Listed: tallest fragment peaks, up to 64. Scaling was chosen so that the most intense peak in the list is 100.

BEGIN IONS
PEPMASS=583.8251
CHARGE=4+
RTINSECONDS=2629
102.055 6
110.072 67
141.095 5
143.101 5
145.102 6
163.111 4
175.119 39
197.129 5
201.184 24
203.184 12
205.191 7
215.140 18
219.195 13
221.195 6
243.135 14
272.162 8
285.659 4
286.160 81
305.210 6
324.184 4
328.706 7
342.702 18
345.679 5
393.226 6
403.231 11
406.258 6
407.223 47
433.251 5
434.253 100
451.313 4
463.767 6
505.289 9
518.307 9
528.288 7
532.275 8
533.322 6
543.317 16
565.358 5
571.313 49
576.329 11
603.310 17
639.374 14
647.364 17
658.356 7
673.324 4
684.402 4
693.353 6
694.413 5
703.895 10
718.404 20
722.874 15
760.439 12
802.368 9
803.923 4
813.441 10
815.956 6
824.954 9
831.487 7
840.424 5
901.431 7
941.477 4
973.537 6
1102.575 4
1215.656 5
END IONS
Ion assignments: 102.055 = imm. E, 110.072 = imm. H, 175.119 = y1+, 215.140 = LE-CO internal, 243.135 = LE internal, 286.160 = b2++, 305.210 = cleaved tag, 342.702 = b3++, 403.231 = y3+, 406.258 = a1+, 407.223 = b4++, 434.253 = b1+, 463.767 = b5++, 518.307 = y6++, 528.288 = b6++, 532.275 = y4+, 543.317 = a2+, 571.313 = b2+, 603.310 = y5+, 639.374 = y8++, 684.402 = b3+, 703.895 = y9++, 760.439 = y10++, 813.441 = b4+, 815.956 = y11-H2O++, 824.954 = y11++
Sequence: [iTRAQ8plex]-EHLEIELEK[iTRAQ8plex]AEVER (strong, 90%)
Modifications: an iTRAQ 8-plex tag on the N-terminus and an iTRAQ 8-plex tag on K9
Molecular formula: C88[13C]14H170N26[15N]2O33
Calculated mass: 2331.2895 Da
Precursor error: -7.8 ppm
Protein match: Kinectin 1 (Ktn1, A0A8I6A4W2)
Position in protein: 1181-1194
Order not fixed by the main ion series: L7-E8, V12-E13

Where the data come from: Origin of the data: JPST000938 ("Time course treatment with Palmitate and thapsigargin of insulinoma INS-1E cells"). Sample origin: Rattus rattus. Sample conditions: material: INS-1E insulinoma cells; strain: INS-1E. Digestion: trypsin. The measurements used LTQ Orbitrap Velos as the mass spectrometer and HCD for fragmentation.